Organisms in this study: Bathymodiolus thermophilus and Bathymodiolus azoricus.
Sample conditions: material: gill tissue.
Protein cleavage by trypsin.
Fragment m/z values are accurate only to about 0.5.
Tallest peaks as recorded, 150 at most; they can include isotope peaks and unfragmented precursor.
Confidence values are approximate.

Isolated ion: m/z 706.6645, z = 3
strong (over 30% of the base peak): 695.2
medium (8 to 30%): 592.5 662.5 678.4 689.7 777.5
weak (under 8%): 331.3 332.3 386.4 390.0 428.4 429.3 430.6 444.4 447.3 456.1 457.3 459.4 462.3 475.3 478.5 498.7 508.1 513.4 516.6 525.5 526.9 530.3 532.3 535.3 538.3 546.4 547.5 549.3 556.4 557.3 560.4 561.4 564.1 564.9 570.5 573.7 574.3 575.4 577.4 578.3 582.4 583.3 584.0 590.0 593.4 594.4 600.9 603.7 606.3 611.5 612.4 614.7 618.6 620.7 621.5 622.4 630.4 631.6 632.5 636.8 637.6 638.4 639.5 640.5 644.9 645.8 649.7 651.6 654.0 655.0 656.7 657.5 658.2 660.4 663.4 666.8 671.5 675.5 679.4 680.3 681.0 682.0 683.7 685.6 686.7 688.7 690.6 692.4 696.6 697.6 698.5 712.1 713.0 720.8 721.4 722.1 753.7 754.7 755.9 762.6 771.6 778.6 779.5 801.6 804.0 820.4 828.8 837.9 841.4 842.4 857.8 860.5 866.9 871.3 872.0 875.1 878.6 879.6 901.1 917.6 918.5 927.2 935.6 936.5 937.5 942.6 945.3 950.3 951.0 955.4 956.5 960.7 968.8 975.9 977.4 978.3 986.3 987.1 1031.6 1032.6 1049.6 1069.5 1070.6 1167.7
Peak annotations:
- 462.3: y4
- 535.3: b8^2+
- 577.4: y5
- 578.3: y5 13C
- 592.5: b9^2+
- 639.5: y12^2+
- 662.5: b11-H2O^2+
- 678.4: y6
- 679.4: y6 13C
- 777.5: y7
- 778.6: y7 13C
- 841.4: b6
- 842.4: b6 13C
- 878.6: y8
- 879.6: y8 13C
- 935.6: y9
- 936.5: y9 13C
- 955.4: b7
- 1031.6: y10-H2O
- 1032.6: y10-H2O 13C
Matches:
#1 NDRYEYNNNGTVTDTLTK (0.99)
Modified residues: none; Chemical formula: C88H136N26O35; Explained intensity: 24%; Cleavages seen: 9 of 17; Measured neutral mass: 2116.972 Da; Order not shown by the fragments: N1-Y6, T15-K18